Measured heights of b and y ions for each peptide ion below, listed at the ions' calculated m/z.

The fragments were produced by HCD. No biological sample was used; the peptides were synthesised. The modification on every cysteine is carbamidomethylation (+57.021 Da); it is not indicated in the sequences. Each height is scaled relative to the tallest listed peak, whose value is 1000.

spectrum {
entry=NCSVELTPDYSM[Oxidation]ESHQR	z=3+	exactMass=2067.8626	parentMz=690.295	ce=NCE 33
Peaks
• 1366.569 38 "y11"
• 1266.531 244 "b11"
• 1265.521 390 "y10"
• 1168.469 101 "y9"
• 1053.442 166 "y8"
• 890.378 193 "y7"
• 854.386 95 "y14(2+)"
• 804.852 79 "y13(2+)"
• 803.346 88 "y6"
• 740.330 98 "y12(2+)"
• 683.788 364 "y11(2+)"
• 656.311 129 "y5"
• 633.264 1000 "y10(2+)"
• 584.738 34 "y9(2+)"
• 527.268 112 "y4"
• 440.236 129 "y3"
• 362.113 95 "b3"
• 303.178 169 "y2"
• 275.081 504 "b2"
• 175.119 163 "y1"
}

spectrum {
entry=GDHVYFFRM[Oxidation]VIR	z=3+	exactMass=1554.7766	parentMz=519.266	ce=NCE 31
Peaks
• 866.383 17 "b7"
• 719.315 56 "b6"
• 692.371 127 "y10(2+)"
• 691.340 35 "b11(2+)"
• 634.798 18 "b10(2+)"
• 623.842 798 "y9(2+)"
• 585.263 33 "b9(2+)"
• 574.308 1000 "y8(2+)"
• 572.246 46 "b5"
• 534.307 54 "y4"
• 511.746 56 "b8(2+)"
• 492.776 148 "y7(2+)"
• 419.242 30 "y6(2+)"
• 409.183 222 "b4"
• 387.271 31 "y3"
• 310.115 763 "b3"
• 288.203 25 "y2"
• 175.119 254 "y1"
• 173.056 38 "b2"
}

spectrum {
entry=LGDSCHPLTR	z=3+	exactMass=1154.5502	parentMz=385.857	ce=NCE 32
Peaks
• 870.425 37 "y7"
• 783.393 55 "y6"
• 767.314 11 "b7"
• 623.362 234 "y5"
• 521.740 156 "y9(2+)"
• 493.230 50 "y8(2+)"
• 486.303 1000 "y4"
• 435.716 97 "y7(2+)"
• 392.200 43 "y6(2+)"
• 389.251 64 "y3"
• 312.185 106 "y5(2+)"
• 286.140 4 "b3"
• 276.167 60 "y2"
• 243.655 33 "y4(2+)"
• 175.119 92 "y1"
• 171.113 30 "b2"
}

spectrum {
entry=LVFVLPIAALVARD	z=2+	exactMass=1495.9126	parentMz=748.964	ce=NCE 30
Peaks
• 1284.767 79 "y12"
• 1137.699 70 "y11"
• 1038.631 190 "y10"
• 925.547 1000 "y9"
• 828.494 42 "y8"
• 715.410 65 "y7"
• 644.373 36 "y6"
• 572.381 56 "b5"
• 519.819 25 "y10(2+)"
• 463.277 57 "y9(2+)"
• 459.297 275 "b4"
• 361.183 28 "y3"
• 360.228 386 "b3"
• 213.160 254 "b2"
}

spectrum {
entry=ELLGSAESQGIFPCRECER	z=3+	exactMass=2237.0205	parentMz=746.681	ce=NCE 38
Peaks
• 998.454 392 "y17(2+)"
• 941.912 959 "y16(2+)"
• 913.401 244 "y15(2+)"
• 869.885 295 "y14(2+)"
• 834.367 290 "y13(2+)"
• 769.846 520 "y12(2+)"
• 726.330 152 "y11(2+)"
• 662.300 281 "y10(2+)"
• 593.235 65 "y4"
• 577.247 77 "y8(2+)"
• 503.713 140 "y7(2+)"
• 464.192 82 "y3"
• 304.162 61 "y2"
• 243.134 638 "b2"
• 175.119 1000 "y1"
}